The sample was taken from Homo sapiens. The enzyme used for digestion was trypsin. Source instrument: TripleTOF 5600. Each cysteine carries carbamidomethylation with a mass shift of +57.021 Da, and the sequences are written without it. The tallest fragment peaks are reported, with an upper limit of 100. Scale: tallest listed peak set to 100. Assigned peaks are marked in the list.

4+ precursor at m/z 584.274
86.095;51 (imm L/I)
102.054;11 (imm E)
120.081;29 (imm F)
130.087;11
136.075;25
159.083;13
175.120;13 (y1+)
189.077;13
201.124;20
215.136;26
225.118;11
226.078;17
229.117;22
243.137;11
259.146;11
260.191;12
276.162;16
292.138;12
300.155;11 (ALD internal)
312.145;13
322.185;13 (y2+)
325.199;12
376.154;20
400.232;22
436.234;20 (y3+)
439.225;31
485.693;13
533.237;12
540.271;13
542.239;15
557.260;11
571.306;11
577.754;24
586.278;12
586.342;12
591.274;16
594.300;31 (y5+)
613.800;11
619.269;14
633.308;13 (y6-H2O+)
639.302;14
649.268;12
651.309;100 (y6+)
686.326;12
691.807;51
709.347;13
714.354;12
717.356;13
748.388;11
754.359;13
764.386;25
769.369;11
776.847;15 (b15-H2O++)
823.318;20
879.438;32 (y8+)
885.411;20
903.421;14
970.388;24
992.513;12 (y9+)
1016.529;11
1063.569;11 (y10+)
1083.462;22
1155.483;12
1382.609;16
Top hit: STPDGTEHGEFLALDLGGTNFR - 0.90
Mods: none; Formula: C101H152N28O36; Calculated monoisotopic mass: 2333.0924 Da; Bonds covered: 8 of 21; Protein match: Hexokinase-2 (HK2, P52789); Organism: Homo sapiens; Precursor neutral mass: 2333.067 Da; Order not shown by the fragments: S1-L12, D15-L16, G18-T19